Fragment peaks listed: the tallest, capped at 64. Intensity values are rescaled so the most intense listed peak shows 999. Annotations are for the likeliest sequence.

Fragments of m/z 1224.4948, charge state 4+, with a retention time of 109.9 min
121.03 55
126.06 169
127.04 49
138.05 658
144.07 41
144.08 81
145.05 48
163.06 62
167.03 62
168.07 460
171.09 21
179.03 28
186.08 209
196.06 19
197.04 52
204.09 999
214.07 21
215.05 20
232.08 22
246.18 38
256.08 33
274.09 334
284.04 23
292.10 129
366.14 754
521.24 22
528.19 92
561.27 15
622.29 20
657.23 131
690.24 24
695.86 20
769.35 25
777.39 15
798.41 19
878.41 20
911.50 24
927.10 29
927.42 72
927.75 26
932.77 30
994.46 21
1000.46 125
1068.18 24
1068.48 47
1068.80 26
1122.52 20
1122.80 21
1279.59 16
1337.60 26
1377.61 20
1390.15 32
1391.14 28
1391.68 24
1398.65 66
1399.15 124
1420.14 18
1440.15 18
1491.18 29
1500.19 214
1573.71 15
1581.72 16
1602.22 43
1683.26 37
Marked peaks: none made
Matches: none found
Precursor neutral mass: 4893.950 Da

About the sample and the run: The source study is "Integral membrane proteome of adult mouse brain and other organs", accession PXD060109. The sample derives from Mus musculus. Sample conditions: genotype: wild type; material: skeletal muscle; extract: integral membrane fraction (carbonate-extracted); time: adult. Digested with trypsin.